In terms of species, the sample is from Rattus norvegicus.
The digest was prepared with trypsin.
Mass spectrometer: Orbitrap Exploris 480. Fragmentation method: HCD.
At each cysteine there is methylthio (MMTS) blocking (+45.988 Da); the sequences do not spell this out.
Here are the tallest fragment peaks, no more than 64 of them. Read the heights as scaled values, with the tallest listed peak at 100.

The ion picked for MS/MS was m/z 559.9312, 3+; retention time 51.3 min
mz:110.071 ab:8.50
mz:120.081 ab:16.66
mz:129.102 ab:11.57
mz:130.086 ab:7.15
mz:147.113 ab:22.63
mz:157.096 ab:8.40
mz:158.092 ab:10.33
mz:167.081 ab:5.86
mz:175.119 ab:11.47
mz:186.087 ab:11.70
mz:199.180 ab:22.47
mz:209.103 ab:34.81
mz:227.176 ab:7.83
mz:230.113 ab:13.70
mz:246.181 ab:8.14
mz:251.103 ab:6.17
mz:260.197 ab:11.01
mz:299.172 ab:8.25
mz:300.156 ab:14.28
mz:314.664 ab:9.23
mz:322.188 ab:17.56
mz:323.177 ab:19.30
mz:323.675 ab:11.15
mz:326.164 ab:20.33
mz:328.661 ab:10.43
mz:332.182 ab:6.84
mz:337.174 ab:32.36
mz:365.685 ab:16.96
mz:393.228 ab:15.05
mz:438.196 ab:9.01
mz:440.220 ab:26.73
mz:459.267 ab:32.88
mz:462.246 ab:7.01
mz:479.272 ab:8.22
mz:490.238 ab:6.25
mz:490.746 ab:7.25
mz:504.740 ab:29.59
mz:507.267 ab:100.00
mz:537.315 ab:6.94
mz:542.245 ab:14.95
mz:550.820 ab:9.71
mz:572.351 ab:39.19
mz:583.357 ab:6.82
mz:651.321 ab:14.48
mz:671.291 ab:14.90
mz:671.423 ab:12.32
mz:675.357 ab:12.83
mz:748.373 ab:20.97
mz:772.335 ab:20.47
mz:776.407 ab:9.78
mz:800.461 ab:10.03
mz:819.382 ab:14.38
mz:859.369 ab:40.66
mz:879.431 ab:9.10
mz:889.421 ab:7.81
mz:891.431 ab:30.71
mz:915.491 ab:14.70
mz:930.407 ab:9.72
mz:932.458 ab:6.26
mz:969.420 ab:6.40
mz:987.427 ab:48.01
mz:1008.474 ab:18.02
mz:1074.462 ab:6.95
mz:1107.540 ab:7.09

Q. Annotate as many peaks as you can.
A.
y_1	147.113
y_2	246.181
y_4	542.245
y_5	671.291
y_6	772.335
y_7	859.369
y_8	930.407
y_9	987.427
y_10	1074.462
b_2	209.103
b_3	322.188
b_4	393.228
b_5	507.267
b_8	748.373
y_1-H2O	129.102
y_1-NH3	130.086
y_9-H2O	969.420
b_5-NH3	490.238
b_7-H2O++	337.174
b_8-H2O++	365.685
b_10-NH3	889.421
a_5	479.272
internal-AN-CO	158.092
internal-AN	186.087
internal-IAN	299.172
imm(H)	110.071
imm(F)	120.081

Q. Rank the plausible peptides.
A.
1. AHIANPSGASTECFVK 99%